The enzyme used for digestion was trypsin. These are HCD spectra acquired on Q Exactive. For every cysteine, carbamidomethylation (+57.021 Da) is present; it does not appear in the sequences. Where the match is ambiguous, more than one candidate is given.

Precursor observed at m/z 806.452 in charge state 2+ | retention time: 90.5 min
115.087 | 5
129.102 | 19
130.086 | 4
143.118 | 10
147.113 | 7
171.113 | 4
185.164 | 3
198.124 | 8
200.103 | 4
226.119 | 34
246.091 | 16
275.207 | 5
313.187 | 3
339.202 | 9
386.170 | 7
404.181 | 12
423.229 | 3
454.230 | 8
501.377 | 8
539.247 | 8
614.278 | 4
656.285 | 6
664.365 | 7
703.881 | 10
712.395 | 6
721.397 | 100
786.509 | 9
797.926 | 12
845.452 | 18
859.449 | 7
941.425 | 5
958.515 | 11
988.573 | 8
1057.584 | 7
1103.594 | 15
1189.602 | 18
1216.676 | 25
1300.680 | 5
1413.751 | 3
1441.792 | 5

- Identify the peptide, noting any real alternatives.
  AVPQLDSDGLDLLKK (99%)

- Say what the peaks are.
  129.102 [y1-H2O], 130.086 [y1-NH3], 143.118 [a2], 147.113 [y1], 171.113 [b2], 198.124 [internal PQ-CO], 226.119 [internal PQ], 275.207 [y2], 339.202 [internal PQL], 454.230 [internal PQLD], 501.377 [y4], 656.285 [internal PQLDSD], 664.365 [y12-NH3++], 712.395 [y13-H2O++], 721.397 [y13++], 786.509 [y7], 988.573 [y9], 1103.594 [y10], 1216.676 [y11], 1441.792 [y13]

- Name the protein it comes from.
  Protein kinase domain-containing protein (NEMVEDRAFT_v1g228964, A7RXS1), residues 251 to 265.

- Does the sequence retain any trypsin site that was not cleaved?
  Missed after K14; count 1.